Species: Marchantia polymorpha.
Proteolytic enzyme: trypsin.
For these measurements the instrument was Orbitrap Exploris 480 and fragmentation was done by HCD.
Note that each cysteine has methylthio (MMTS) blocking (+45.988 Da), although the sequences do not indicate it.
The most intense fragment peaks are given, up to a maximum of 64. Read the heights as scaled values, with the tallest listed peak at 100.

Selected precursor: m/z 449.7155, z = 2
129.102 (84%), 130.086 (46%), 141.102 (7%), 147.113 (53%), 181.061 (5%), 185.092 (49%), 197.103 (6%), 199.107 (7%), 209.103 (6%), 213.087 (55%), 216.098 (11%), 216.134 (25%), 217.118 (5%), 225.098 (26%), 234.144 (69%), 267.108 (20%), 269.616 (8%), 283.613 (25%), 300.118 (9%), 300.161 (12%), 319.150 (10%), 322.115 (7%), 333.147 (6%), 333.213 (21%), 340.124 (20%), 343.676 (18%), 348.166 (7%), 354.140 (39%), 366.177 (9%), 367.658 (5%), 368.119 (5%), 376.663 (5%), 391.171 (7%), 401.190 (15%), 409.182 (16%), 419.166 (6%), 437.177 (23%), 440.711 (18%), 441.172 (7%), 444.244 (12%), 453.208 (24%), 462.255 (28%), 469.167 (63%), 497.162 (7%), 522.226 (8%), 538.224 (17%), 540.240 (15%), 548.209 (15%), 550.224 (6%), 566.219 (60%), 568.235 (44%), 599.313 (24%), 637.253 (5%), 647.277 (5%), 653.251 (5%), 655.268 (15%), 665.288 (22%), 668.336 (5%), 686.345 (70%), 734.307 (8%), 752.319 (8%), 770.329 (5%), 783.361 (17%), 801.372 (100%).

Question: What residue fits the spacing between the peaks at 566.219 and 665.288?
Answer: Subtraction gives 99.069, which matches the residue mass of valine (V) (99.068).

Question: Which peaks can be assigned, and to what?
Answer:
| m/z | ion |
|---|---|
| 147.113 | y1 |
| 234.144 | y2 |
| 333.213 | y3 |
| 462.255 | y4 |
| 599.313 | y5 |
| 300.161 | y5++ |
| 686.345 | y6 |
| 343.676 | y6++ |
| 801.372 | y7 |
| 401.190 | y7++ |
| 213.087 | b2 |
| 300.118 | b3 |
| 437.177 | b4 |
| 566.219 | b5 |
| 283.613 | b5++ |
| 665.288 | b6 |
| 333.147 | b6++ |
| 752.319 | b7 |
| 376.663 | b7++ |
| 129.102 | y1-H2O |
| 130.086 | y1-NH3 |
| 216.134 | y2-H2O |
| 217.118 | y2-NH3 |
| 444.244 | y4-H2O |
| 668.336 | y6-H2O |
| 783.361 | y7-H2O |
| 419.166 | b4-H2O |
| 548.209 | b5-H2O |
| 647.277 | b6-H2O |
| 734.307 | b7-H2O |
| 367.658 | b7-H2O++ |
| 185.092 | a2 |
| 409.182 | a4 |
| 538.224 | a5 |
| 440.711 | p-H2O++ |
| 197.103 | SH-CO internal |
| 225.098 | SH internal |
| 267.108 | HE internal |
| 322.115 | DSH-H2O internal |
| 340.124 | DSH internal |
| 348.166 | HEV-H2O internal |
| 354.140 | SHE internal |
| 366.177 | HEV internal |
| 453.208 | SHEV internal |
| 469.167 | DSHE internal |

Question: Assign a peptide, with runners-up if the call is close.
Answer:
  PDSHEVSK (prob. 99%)